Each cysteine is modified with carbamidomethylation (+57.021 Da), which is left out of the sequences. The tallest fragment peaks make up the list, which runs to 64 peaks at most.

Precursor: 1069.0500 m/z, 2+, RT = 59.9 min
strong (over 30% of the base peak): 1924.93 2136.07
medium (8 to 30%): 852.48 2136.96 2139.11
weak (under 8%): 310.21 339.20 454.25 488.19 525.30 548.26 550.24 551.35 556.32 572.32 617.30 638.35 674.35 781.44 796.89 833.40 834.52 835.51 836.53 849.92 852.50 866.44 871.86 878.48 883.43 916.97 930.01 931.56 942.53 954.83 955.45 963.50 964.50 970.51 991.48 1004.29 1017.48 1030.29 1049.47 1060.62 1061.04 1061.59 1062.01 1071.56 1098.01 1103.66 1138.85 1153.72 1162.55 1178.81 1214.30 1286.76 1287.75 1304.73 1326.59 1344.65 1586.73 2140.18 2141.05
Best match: VIPQLNFYLDTSLDDVER, probable
Modified residues: none | Error: +5.4 ppm | Bonds covered: 6 of 17 | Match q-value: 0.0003 | Organism: Chryseobacterium nematophagum | Residues whose order the peaks leave open: V1-I2, Q4-L5, N6-Y8, D10-T11, S12-R18
Identified fragments: 1924.93 = y16, 1049.47 = y9, 1162.55 = y10, 1586.73 = y13, 833.40 = y7, 339.20 = internal IPQ, 551.35 = b5, 310.21 = b3

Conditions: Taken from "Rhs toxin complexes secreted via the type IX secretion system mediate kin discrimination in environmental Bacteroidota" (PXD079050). The sample derives from Chryseobacterium nematophagum. Experimental condition: material: culture supernatant (secreted proteins); time: overnight culture; extract: TCA precipitation. For digestion, trypsin was used. Source instrument: timsTOF HT.